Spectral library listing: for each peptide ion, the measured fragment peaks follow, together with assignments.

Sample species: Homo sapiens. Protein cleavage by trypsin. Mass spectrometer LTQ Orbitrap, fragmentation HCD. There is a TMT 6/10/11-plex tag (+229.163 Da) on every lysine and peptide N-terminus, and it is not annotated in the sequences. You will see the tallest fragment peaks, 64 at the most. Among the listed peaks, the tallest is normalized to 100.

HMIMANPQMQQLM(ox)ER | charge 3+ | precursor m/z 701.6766
110.0714 21 H immonium
115.0868 37
136.0758 18
158.0925 9 y1-NH3
167.0817 8
173.1498 8
175.1192 32 y1
175.1567 9
188.1599 6
195.0769 8
198.1242 10
212.1033 6
226.1187 45
230.1705 100 cleaved tag
248.1811 57
249.6391 10 b2(2+)
260.1068 8
292.1835 37
304.1621 10 y2
306.1074 12
306.1808 25 b3(2+)
339.2347 9 a1
367.2295 73 b1
371.1400 6
371.7020 12 b4(2+)
376.2765 22
390.2095 23
433.2982 10
445.2603 17
470.2748 9 a2
498.2701 87 b2
544.3296 15
564.2814 6 y4
579.8672 11
583.3597 8 a3
587.4292 6
592.3511 6
611.3554 60 b3
619.3610 8
628.3408 14 y5-CH4SO
630.4717 13
672.4310 6
708.3813 6
715.8528 6
716.3531 10
742.3962 36 b4
744.3962 6
750.8660 11
756.3983 18 y6-CH4SO
759.3674 6
759.8692 12
804.4354 6
813.4343 14 b5
820.3960 6 y6
843.9160 6
844.4166 10
882.4559 6
887.4415 38 y7-CH4SO
927.4757 24 b6
998.4752 8
999.4773 9
1015.4971 10 y8-CH4SO
1112.5480 15 y9-CH4SO
1113.5543 19 y9-CH4SO isotope
Estimated probability: 95%